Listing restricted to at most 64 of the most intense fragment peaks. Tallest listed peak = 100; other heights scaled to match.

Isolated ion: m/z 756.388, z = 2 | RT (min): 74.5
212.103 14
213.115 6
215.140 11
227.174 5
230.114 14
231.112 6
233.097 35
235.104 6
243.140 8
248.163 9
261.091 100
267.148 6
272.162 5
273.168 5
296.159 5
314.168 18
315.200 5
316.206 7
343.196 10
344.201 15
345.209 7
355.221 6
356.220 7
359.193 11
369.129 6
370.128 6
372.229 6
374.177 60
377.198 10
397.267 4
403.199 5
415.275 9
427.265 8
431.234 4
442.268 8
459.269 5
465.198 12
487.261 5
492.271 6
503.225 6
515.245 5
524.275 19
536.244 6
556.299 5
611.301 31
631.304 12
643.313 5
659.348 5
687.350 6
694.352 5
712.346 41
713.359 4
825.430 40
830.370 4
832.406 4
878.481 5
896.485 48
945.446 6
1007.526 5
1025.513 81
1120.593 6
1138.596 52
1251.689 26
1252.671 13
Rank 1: MELLEAITSFETK
Est. probability: 99%
Other possibilities: none close
Theoretical neutral mass: 1510.7589 Da | Explained intensity: 68% | Cleavages seen: 10 of 12 | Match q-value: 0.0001 | Stretches of unproven order: M1-E2, T12-K13
Fragment ions: 215.140 is IT internal | 227.174 is LL internal | 233.097 is a2 | 248.163 is y2 | 261.091 is b2 | 356.220 is ELL internal | 359.193 is y3-H2O | 374.177 is b3 | 377.198 is y3 | 465.198 is TSFE internal | 487.261 is b4 | 524.275 is y4 | 611.301 is y5 | 659.348 is a6 | 687.350 is b6 | 694.352 is y6-H2O | 712.346 is y6 | 825.430 is y7 | 896.485 is y8 | 1025.513 is y9 | 1120.593 is y10-H2O | 1138.596 is y10 | 1251.689 is y11

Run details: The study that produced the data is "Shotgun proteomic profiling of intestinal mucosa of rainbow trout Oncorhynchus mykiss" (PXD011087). Taxonomy: Oncorhynchus mykiss. Recorded for this sample: material: posterior intestinal mucosa; treatment: Yersinia ruckeri biotype 1 (CSF007-82) bath exposure; time: 3 days post exposure; extract: FASP tryptic digest. Cleaved with trypsin. Source instrument: TripleTOF 5600.